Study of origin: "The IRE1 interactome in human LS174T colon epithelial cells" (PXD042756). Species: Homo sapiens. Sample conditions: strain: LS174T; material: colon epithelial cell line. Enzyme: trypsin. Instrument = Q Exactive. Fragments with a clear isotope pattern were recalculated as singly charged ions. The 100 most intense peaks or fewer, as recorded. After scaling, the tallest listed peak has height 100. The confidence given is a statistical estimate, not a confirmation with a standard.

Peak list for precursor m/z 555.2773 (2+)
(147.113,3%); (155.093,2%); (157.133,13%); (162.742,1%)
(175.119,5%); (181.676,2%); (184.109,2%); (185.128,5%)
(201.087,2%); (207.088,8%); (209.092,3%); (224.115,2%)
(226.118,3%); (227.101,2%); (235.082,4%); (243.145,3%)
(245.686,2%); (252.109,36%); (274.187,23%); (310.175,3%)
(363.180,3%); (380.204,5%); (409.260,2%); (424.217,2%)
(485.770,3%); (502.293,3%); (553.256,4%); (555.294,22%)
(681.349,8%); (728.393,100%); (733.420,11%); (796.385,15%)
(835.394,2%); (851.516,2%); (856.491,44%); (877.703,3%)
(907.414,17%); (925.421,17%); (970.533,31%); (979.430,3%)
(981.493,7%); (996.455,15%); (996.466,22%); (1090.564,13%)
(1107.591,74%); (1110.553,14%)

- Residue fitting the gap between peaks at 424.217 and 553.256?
  The separation is 129.039, consistent with glutamate (E) at residue mass 129.043.

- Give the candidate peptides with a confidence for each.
  * LAEDKENYK (prob. 99%)

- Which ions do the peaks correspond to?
  147.113 (y1), 157.133 (a2), 185.128 (b2), 310.175 (y2), 424.217 (y3), 553.256 (y4), 681.349 (y5), 796.385 (y6), 907.414 (y7-H2O), 925.421 (y7), 979.430 (y8-NH3), 996.466 (y8)

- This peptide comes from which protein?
  Heat shock protein HSP 90-alpha (HSP90AA1, P07900), residues 427 to 435; the same sequence is also encoded elsewhere (other genes: 1).

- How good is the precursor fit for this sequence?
  A theoretical m/z of 555.2773 puts the error at 0.0 ppm.

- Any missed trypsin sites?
  The count is 1, after K5.

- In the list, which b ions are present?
  b2.